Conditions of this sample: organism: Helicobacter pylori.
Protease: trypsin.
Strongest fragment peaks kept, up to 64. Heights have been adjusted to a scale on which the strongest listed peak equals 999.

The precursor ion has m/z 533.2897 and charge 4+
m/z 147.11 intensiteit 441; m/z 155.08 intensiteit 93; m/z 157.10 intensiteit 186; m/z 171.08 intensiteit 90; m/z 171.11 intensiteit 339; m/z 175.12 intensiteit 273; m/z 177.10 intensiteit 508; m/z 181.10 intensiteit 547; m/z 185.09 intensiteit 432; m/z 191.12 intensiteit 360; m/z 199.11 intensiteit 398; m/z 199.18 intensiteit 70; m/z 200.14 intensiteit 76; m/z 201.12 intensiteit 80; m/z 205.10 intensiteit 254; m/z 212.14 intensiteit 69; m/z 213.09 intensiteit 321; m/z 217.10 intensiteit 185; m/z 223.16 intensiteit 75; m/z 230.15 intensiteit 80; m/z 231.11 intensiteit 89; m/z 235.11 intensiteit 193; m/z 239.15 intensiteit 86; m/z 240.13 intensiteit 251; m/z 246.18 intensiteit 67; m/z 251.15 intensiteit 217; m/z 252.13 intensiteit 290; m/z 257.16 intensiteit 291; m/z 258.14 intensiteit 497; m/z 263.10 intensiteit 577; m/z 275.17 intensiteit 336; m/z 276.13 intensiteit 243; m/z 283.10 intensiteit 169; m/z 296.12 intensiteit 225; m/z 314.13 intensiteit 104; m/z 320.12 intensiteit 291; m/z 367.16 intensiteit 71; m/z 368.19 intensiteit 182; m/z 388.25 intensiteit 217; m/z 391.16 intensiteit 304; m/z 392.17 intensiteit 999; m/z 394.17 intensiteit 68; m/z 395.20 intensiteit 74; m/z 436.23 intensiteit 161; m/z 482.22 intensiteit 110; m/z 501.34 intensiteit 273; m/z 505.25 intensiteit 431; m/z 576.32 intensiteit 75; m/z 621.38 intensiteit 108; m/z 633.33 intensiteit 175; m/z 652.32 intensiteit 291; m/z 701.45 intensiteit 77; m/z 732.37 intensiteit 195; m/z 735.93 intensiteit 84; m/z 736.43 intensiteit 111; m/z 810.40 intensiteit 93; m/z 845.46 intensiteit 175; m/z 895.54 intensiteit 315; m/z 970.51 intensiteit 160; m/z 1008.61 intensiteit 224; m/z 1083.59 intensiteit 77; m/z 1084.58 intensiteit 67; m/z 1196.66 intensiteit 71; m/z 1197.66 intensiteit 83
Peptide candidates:
  AGFDPTAPDLHLGHTVLIQK (0.99)
Precursor error: +1.3 ppm | Explained intensity: 33% | Backbone bonds with an ion: 10 of 19 | Protein's organism: Helicobacter pylori | Measured neutral mass: 2129.130 Da
Labelled peaks: 147.11 y1, 257.16 y2-H2O, 258.14 y2-NH3, 275.17 y2, 276.13 b3, 296.12 int DPT-H2O, 314.13 int DPT, 320.12 int GFD, 388.25 y3, 391.16 b4, 395.20 int GHTV, 482.22 int PTAPD, 501.34 y4, 576.32 int PDLHL, 621.38 y11-NH3++, 633.33 int PDLHLG, 701.45 y6, 735.93 y13++, 736.43 y13++ isotope, 895.54 y8, 1008.61 y9